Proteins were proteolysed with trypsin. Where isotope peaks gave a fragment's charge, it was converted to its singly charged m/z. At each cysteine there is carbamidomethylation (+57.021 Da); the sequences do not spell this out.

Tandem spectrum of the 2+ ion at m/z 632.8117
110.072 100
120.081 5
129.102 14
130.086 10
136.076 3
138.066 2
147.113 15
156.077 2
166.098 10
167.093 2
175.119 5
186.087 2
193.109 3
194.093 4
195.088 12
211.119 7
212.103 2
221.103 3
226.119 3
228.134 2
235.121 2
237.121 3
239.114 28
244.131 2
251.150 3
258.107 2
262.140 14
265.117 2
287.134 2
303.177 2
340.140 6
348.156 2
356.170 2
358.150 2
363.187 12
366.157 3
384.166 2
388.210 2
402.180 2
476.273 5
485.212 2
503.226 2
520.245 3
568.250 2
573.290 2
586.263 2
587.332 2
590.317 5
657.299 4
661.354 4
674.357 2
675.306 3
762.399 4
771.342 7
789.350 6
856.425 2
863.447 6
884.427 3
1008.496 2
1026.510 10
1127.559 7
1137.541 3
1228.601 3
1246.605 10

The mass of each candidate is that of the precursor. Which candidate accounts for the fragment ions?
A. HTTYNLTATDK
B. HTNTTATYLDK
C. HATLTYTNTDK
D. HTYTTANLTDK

D (HTYTTANLTDK). Matching the b and y ions to the spectrum gives 8 for A, 5 for B, 4 for C and 15 for D.

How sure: 0.99
Peak labels:
- immonium H, 110.072
- y1-H2O, 129.102
- y1-NH3, 130.086
- immonium Y, 136.076
- y1, 147.113
- int. AN, 186.087
- a2, 211.119
- b2-H2O, 221.103
- int. NL, 228.134
- int. TY-CO, 237.121
- b2, 239.114
- y2-H2O, 244.131
- y2, 262.140
- int. TY, 265.117
- int. TAN, 287.134
- y3, 363.187
- b3-H2O, 384.166
- b3, 402.180
- y4, 476.273
- b4-H2O, 485.212
- b4, 503.226
- y5-NH3, 573.290
- b5-H2O, 586.263
- y5, 590.317
- b6-H2O, 657.299
- y6, 661.354
- b6, 675.306
- y7, 762.399
- b7-H2O, 771.342
- b7, 789.350
- y8, 863.447
- b8-H2O, 884.427
- y9-H2O, 1008.496
- y9, 1026.510
- y10, 1127.559